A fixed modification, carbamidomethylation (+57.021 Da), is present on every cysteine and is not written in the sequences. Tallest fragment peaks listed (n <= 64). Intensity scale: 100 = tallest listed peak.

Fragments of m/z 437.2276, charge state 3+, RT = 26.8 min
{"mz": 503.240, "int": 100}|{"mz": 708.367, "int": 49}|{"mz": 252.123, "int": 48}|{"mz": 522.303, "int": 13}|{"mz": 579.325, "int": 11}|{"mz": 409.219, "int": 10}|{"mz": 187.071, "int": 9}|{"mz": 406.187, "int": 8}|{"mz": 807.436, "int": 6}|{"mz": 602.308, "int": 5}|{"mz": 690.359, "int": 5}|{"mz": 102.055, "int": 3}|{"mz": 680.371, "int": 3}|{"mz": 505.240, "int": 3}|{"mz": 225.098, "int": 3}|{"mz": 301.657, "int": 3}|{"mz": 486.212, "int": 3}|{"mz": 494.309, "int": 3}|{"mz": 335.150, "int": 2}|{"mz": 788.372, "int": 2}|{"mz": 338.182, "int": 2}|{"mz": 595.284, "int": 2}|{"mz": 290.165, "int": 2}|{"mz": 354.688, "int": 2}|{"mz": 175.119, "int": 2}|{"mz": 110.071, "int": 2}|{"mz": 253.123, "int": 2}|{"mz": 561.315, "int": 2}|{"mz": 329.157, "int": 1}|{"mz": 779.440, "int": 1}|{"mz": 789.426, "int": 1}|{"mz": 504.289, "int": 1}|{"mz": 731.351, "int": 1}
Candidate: HSIAIGEVPACR (0.99)
Chemical formula: C55H92N18O17S; Calculated mass: 1308.6609 Da; Error: +0.1 ppm; Backbone bonds with an ion: 10 of 11; Precursor neutral mass: 1308.661 Da
Labelled peaks:
{"mz": 503.240, "int": 100} (y4)|{"mz": 708.367, "int": 49} (b7)|{"mz": 252.123, "int": 48} (y4^2)|{"mz": 522.303, "int": 13} (b5)|{"mz": 579.325, "int": 11} (b6)|{"mz": 409.219, "int": 10} (b4)|{"mz": 187.071, "int": 9} (GE internal)|{"mz": 406.187, "int": 8} (y3)|{"mz": 807.436, "int": 6} (b8)|{"mz": 602.308, "int": 5} (y5)|{"mz": 690.359, "int": 5} (b7-H2O)|{"mz": 102.055, "int": 3} (E immonium)|{"mz": 680.371, "int": 3} (a7)|{"mz": 505.240, "int": 3} (n/a)|{"mz": 225.098, "int": 3} (b2)|{"mz": 301.657, "int": 3} (y5^2)|{"mz": 486.212, "int": 3} (y4-NH3)|{"mz": 494.309, "int": 3} (a5)|{"mz": 335.150, "int": 2} (y2)|{"mz": 788.372, "int": 2} (y7)|{"mz": 338.182, "int": 2} (b3)|{"mz": 595.284, "int": 2} (n/a)|{"mz": 290.165, "int": 2} (b6^2)|{"mz": 354.688, "int": 2} (b7^2)|{"mz": 175.119, "int": 2} (y1)|{"mz": 110.071, "int": 2} (H immonium)|{"mz": 253.123, "int": 2} (n/a)|{"mz": 561.315, "int": 2} (b6-H2O)|{"mz": 329.157, "int": 1} (n/a)|{"mz": 779.440, "int": 1} (a8)|{"mz": 789.426, "int": 1} (b8-H2O)|{"mz": 504.289, "int": 1} (b5-H2O)|{"mz": 731.351, "int": 1} (y6)

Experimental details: Recorded for this sample: run type: standard. Fragmentation method: HCD. The peptides are synthetic standards.